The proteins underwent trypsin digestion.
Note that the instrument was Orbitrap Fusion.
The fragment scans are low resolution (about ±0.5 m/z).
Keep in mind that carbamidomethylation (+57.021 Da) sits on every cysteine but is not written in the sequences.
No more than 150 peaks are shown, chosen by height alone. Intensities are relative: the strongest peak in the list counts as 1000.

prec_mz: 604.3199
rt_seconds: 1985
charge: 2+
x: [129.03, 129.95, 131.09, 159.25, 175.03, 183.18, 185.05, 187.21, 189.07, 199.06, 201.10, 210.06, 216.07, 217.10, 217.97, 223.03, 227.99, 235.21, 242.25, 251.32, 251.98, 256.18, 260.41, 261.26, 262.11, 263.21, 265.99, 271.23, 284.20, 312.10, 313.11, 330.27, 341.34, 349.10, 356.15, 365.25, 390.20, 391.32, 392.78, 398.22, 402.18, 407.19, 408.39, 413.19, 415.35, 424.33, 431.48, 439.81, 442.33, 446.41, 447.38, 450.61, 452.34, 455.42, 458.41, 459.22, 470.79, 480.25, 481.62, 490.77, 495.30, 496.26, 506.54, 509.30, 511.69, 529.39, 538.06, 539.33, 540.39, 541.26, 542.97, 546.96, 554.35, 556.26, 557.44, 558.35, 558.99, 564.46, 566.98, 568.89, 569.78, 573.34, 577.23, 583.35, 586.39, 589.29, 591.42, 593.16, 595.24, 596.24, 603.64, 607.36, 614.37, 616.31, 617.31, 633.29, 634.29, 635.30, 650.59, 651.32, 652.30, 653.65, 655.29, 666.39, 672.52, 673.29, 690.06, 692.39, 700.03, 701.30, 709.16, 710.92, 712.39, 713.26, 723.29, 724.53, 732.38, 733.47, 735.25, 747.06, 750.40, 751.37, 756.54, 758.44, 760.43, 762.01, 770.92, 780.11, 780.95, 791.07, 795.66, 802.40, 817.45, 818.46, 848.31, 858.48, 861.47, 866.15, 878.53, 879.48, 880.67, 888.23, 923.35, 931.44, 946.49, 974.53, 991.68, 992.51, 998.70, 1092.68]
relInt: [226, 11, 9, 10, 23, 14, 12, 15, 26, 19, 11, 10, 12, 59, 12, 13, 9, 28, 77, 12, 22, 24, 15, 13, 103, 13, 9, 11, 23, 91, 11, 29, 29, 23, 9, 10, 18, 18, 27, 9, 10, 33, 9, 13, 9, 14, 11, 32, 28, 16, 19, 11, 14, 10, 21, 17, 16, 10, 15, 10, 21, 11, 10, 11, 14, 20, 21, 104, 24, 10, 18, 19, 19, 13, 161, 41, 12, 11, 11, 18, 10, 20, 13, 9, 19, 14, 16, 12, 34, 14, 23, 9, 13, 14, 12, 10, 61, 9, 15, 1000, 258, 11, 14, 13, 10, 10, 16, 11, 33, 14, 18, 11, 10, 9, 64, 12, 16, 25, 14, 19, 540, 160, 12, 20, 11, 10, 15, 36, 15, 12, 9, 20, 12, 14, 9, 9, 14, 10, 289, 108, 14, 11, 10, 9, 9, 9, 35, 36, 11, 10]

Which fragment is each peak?
y(1) 175.03
a(2) 189.07
b(2) 217.10
y(2) 262.11
b(3)-H2O 312.10
b(3) 330.27
y(7)²⁺ 439.81
b(4) 458.41
a(5) 529.39
b(5)-H2O 539.33
b(5) 557.44
b(5) iso1 558.35
y(5)-NH3 634.29
y(5)-NH3 iso1 635.30
y(5) 651.32
y(5) iso1 652.30
y(6)-NH3 733.47
y(6) 750.40
y(6) iso1 751.37
y(7) 878.53
y(7) iso1 879.48
y(8) 991.68

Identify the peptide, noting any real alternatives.
DTLKVPYESR (prob. 99%)

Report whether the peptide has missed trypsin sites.
1 found, after K4.

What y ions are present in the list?
y1, y2, y5, y6, y7 and y8.

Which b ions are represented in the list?
b2, b3, b4 and b5.

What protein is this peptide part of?
BIIDXI-like protein At5g11420 (At5g11420, Q9LYE7), residues 303 to 312; the same sequence is also encoded elsewhere (other genes: 1).